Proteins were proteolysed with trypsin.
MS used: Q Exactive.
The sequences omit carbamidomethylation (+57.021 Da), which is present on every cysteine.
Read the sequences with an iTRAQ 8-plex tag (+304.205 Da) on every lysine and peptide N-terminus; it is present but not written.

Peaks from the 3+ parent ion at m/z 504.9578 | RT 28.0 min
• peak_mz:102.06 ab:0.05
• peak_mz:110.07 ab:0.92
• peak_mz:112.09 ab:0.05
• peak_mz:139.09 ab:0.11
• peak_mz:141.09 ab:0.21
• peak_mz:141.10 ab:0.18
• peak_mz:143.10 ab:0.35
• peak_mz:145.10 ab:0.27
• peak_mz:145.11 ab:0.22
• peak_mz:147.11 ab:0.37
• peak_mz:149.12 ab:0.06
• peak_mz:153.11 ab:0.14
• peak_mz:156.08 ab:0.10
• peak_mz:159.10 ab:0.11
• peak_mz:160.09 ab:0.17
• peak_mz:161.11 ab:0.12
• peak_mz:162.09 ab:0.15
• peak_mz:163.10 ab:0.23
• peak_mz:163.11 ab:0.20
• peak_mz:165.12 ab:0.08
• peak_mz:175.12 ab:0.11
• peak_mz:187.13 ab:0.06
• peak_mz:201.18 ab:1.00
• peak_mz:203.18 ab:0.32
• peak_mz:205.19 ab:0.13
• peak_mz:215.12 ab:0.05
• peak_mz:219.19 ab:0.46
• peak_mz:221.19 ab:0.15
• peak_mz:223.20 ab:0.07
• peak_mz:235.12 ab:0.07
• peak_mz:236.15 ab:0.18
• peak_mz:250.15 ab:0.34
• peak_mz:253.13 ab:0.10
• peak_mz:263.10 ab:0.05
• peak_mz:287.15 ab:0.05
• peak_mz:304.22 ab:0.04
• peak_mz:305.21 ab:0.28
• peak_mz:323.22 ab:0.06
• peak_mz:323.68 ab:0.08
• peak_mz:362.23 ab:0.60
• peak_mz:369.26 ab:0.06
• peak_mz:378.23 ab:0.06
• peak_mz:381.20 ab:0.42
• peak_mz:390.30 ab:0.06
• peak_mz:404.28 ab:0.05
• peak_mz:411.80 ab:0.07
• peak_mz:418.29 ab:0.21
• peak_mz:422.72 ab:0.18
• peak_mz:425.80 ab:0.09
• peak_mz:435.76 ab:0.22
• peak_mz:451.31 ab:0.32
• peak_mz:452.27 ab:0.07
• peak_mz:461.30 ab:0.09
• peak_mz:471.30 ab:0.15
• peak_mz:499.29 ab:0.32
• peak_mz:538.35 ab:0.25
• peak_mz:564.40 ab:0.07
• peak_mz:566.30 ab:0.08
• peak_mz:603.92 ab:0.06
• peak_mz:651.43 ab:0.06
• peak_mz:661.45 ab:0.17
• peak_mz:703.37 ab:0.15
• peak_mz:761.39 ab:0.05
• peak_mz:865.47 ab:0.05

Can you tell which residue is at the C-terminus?
Lysine, written K.

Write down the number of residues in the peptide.
8 residues in total.

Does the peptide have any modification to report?
No modification to report.

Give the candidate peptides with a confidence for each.
GHFDTLSK (99%)

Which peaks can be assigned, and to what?
mz,ion
110.07,imm. H
362.23,b1
381.20,b4 2+
250.15,b2 2+
451.31,y1
499.29,b2
305.21,tag ion
538.35,y2
422.72,b5-H2O 2+
471.30,a2
323.68,b3 2+
651.43,y3
761.39,b4

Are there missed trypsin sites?
Zero.

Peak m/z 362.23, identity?
m/z 362.23 = b1; the first residue (G), charge 1+.